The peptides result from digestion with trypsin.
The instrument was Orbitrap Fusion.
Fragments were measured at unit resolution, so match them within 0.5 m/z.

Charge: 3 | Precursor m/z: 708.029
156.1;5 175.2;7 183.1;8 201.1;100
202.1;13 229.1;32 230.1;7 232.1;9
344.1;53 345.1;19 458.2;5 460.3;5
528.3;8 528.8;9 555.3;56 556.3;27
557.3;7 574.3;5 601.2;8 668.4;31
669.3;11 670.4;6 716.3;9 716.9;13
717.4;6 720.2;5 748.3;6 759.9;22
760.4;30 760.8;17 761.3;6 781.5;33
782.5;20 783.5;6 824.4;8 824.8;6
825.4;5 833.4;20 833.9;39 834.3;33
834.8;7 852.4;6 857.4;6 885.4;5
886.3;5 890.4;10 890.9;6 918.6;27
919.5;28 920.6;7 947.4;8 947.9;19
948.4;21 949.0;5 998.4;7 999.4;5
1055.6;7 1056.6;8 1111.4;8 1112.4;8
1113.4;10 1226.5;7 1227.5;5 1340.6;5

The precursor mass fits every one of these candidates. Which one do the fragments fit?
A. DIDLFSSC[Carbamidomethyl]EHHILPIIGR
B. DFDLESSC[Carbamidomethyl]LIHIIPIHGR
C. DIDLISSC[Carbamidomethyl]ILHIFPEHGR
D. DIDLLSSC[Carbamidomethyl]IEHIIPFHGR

The answer is A.

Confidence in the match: 0.99
Peak annotations: {"y1": 175.2, "y2": 232.1, "y4": 458.2, "y5": 555.3, "y6": 668.4, "y7": 781.5, "y8": 918.6, "y9": 1055.6, "y9(2+)": 528.3, "y12(2+)": 716.3, "y13(2+)": 759.9, "y14(2+)": 833.9, "y15(2+)": 890.4, "y16(2+)": 947.9, "b2": 229.1, "b3": 344.1, "a2": 201.1, "y5+i": 556.3, "y6+i": 669.3, "y7+i": 782.5}